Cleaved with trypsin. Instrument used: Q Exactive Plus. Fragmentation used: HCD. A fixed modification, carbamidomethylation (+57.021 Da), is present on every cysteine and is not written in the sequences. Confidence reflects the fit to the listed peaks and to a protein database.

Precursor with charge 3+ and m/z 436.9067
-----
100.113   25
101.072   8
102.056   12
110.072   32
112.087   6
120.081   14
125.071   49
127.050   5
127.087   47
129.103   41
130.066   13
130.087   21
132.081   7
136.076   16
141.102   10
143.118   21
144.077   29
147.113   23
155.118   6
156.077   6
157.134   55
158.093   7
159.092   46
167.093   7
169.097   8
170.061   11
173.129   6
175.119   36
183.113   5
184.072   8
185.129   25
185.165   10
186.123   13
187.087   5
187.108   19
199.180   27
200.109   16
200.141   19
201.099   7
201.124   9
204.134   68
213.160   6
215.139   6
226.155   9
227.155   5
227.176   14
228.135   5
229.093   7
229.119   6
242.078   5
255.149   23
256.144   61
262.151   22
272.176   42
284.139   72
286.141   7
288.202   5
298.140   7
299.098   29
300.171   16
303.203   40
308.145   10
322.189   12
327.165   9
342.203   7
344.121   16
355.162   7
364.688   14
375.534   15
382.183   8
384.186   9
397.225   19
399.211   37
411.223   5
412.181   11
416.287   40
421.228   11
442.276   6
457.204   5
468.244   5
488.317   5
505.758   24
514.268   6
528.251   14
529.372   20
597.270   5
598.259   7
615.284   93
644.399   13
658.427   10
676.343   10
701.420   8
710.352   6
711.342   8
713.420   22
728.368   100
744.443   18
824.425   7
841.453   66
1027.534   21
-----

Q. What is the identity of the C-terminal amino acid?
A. R, that is, arginine.

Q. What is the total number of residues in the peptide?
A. 11 residues long.

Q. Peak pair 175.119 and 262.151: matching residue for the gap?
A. The residue matching the gap of 87.032 is serine (S), residue mass 87.032.

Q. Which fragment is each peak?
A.
102.056 → imm. E
110.072 → imm. H
112.087 → imm. R-NH3
157.134 → a2
158.093 → y1-NH3
159.092 → imm. W
175.119 → y1
185.129 → b2
200.109 → y3++
262.151 → y2
308.145 → y5++
364.688 → y6++
375.534 → y9+++
382.183 → y3-NH3
397.225 → internal PWL
399.211 → y3
421.228 → y7++
505.758 → y8-NH3++
514.268 → y8++
528.251 → y4
597.270 → y5-H2O
598.259 → y5-NH3
615.284 → y5
710.352 → y6-H2O
711.342 → y6-NH3
728.368 → y6
824.425 → y7-NH3
841.453 → y7
1027.534 → y8

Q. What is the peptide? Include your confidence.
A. LAPWLLSEHSR
Estimated confidence: 0.99
Runners-up: n/a